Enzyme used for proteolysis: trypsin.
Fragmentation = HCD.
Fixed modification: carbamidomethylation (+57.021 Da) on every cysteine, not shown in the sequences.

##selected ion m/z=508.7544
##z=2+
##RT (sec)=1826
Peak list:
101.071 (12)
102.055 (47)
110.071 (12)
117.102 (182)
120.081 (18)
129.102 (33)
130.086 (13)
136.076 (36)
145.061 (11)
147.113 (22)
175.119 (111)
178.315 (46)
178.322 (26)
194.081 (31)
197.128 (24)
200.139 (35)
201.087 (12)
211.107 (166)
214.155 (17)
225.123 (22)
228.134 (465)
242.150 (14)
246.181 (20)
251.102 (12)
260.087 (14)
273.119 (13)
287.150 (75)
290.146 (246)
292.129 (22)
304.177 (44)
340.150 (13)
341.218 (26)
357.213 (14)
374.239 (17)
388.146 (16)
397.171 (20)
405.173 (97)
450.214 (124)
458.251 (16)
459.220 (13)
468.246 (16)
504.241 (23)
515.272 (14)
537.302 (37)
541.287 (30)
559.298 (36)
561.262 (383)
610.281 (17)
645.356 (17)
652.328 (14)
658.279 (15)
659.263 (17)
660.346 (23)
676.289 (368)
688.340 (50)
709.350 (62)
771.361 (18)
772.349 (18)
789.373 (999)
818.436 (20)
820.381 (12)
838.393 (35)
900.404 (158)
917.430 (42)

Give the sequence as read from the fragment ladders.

The precursor's neutral mass is 1015.494 Da, given m/z 508.7544 and charge 2+.

y ladder, starting at 19.018 for water plus a proton, read from the C-terminus:
y1 175.119: +156.101 = R
y2 290.146: +115.027 = D
y3 405.173: +115.027 = D
y4 504.241: +99.068 = V
y5 561.262: +57.021 = G
y6 676.289: +115.027 = D
y7 789.373: +113.084 = L/I
y8 917.430: +128.057 = Q
Last y ion to MH+: 99.07 = V

Stepping through the b ions from the N-terminus, beginning from a proton (1.007):
b2 228.134: +227.127 = a mass that would fit A + R, or L/I + N, or Q + V
b3 341.218: +113.084 = L/I

Calculated mass 1015.493 Da; matched peptide VQLDGVDDR. The masses do not tell L from I, so that choice is not read from the ladders.

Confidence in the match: 99%
Labelled peaks: 101.07: immonium Q, 175.12: y1, 200.14: a2, 211.11: b2-NH3, 214.16: int(QL-CO), 228.13: b2, 242.15: int(QL), 273.12: y2-NH3, 290.15: y2, 341.22: b3, 388.15: y3-NH3, 405.17: y3, 450.21: y8-H2O++, 459.22: y8++, 504.24: y4, 561.26: y5, 658.28: y6-H2O, 659.26: y6-NH3, 676.29: y6, 709.35: b7-H2O, 771.36: y7-H2O, 772.35: y7-NH3, 789.37: y7, 900.40: y8-NH3, 917.43: y8
Another precursor seems to contribute: FRPGTEEGDYQVK (3+), giving 147.11: y1, 246.18: y2, 304.18: b2, 374.24: y3, 458.25: b4, 537.30: y4, 559.30: b5, 652.33: y5, 688.34: b6, 838.39: y7